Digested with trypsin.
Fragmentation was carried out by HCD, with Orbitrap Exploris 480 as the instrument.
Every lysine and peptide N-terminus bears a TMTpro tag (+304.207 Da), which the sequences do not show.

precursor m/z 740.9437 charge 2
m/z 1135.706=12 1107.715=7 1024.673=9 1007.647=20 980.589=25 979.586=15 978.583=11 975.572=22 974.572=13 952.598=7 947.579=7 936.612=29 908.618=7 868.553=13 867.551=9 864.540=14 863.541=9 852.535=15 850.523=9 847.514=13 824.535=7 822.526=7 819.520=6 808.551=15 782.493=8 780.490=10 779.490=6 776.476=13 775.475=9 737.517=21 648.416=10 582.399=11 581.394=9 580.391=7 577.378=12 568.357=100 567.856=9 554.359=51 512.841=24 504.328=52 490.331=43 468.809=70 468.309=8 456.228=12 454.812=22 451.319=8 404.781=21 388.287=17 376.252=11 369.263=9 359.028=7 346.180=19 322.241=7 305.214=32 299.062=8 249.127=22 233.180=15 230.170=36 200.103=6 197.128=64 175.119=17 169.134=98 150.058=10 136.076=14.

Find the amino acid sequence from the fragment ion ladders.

Precursor at m/z 740.9437 and 2+, hence neutral mass 1479.873 Da.

y ladder, starting at 19.018 for water plus a proton, read from the C-terminus:
y1 150.058: +131.040 = M
y2 249.127: +99.069 = V
y3 346.180: +97.053 = P
Intact peptide (MH+) less the final y ion: 1134.70 = an unread stretch

We read the b series from the N-terminus, starting from a proton (1.007):
b1 737.517: +736.510 = K(+304.21) with the terminal +304.21
b2 808.551: +71.034 = A
b3 936.612: +128.061 = Q
b4 1007.647: +71.035 = A
b5 1135.706: +128.059 = Q
MH+ minus water minus the last b ion: 327.16 = an unread stretch

KAQAQPVM, calculated mass 1479.873 Da, is the peptide that was matched.

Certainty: almost certain, 99%
Annotation: 150.06 is y1, 249.13 is y2, 305.21 is whole tag, 346.18 is y3, 456.23 is y4-H2O, 504.33 is b4^2, 568.36 is b5^2, 737.52 is b1, 808.55 is b2, 908.62 is a3, 936.61 is b3, 1007.65 is b4, 1107.72 is a5, 1135.71 is b5